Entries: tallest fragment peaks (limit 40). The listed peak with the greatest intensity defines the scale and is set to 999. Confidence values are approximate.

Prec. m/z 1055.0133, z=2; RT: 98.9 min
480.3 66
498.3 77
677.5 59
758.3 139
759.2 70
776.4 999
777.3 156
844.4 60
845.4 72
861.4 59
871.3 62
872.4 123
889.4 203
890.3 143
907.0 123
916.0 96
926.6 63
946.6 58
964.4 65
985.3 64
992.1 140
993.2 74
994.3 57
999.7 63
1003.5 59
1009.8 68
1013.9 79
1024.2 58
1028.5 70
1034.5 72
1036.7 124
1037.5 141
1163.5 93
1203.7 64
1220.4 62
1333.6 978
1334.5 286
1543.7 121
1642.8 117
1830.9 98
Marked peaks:
ion	m/z
y7	776.4
b8	777.3
y8-H2O	871.3
b17^2+ or y8-NH3	872.4
y8	889.4
y8 isotope	890.3
b18-H2O^2+	907.0
b18^2+	916.0
y9	946.6
b19^2+	964.4
a10	1034.5
b11	1163.5
y11	1203.7
b12	1220.4
b13	1333.6
b13 isotope	1334.5
b15	1543.7
b16	1642.8
b18	1830.9
Likeliest peptide: SGSDMVEAERTGIPIVTSPY (99%)
Modified residues: none; Formula: C90H145N23O33S; Theoretical neutral mass: 2108.0096 Da; Error: +1.2 ppm; Protein: Complement C3 (C3, Q2UVX4); Protein's organism: Bos taurus; Neutral mass: 2108.012 Da; Peptide ends: one end was not made by the enzyme; Residues whose order the peaks leave open: S1-A8, R10-T11, P14-I15, T17-S18

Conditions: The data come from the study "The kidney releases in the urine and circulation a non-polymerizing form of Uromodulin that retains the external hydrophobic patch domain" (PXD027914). Source species: Homo sapiens. The study asks whether a non-polymerizing form of uromodulin that keeps the external hydrophobic patch (THP+EHP) exists in urine and serum. Uromodulin was immunoprecipitated from human urine (after removing polymerizing THP) or from serum and digested with trypsin or chymotrypsin to map its C terminus by LC-MS/MS with different fragmentation modes. Recorded for this sample: method: Orbitrap Fusion Lumos, chymotrypsin digest, CID. The proteins underwent chymotrypsin digestion. Ion dissociation was performed by CID. The fragment scans are low resolution (about ±0.5 m/z).